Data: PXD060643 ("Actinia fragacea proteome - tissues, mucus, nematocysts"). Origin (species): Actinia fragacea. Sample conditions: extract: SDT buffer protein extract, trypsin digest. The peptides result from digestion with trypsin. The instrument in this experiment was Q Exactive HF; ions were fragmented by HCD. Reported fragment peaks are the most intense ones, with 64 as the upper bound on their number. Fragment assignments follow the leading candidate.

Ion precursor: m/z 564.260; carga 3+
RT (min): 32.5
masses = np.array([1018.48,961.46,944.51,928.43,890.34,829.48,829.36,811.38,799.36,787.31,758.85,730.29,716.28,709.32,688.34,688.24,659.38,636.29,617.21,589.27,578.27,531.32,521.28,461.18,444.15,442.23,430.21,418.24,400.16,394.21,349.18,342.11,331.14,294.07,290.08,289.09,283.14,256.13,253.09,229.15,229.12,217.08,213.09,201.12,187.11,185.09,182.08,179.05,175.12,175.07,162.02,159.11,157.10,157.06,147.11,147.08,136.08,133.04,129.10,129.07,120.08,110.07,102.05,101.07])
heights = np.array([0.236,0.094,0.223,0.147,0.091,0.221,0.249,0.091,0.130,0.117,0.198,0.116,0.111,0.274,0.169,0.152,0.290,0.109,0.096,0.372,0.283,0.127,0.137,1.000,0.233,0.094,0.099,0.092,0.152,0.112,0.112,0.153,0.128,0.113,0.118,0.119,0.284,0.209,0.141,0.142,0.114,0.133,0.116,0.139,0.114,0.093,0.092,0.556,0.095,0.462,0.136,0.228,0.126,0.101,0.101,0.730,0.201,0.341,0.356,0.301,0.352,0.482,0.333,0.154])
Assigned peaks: 179.05 y1 +C[Carbamidomethyl] | 461.18 y4 +PGQ | 589.27 y5 +K | 688.34 y6 +V | 961.46 y8 +C[Carbamidomethyl]I | 1018.48 y9 +G | 578.27 y10(2+) +H | 709.32 y12(2+) +FD | 758.85 y13(2+) +V | 175.07 b2 +SS | 890.34 b8 | 289.09 y2-18 | 290.08 y2-17 | 444.15 y4-17 | 157.06 b2-18 | 256.13 b3-18 | 147.08 a2 | 159.11 SV-28 internal | 187.11 SV internal | 253.09 DH internal | 283.14 PGQ internal | 331.14 GC[Carbamidomethyl]I internal | 400.16 FDH internal | 430.21 GC[Carbamidomethyl]IV internal | 101.07 imm(Q) | 110.07 imm(H) | 120.08 imm(F) | 133.04 imm(C(cam))
First choice: SSVFDHGC[Carbamidomethyl]IVKPGQC[Carbamidomethyl] (very strong, 99%)
Formula: C71H111N21O23S2
Theoretical neutral mass: 1689.7603 Da
Bond coverage: 10 of 14
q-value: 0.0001
Neutral mass: 1689.758 Da
Cleavage: one end was not made by the enzyme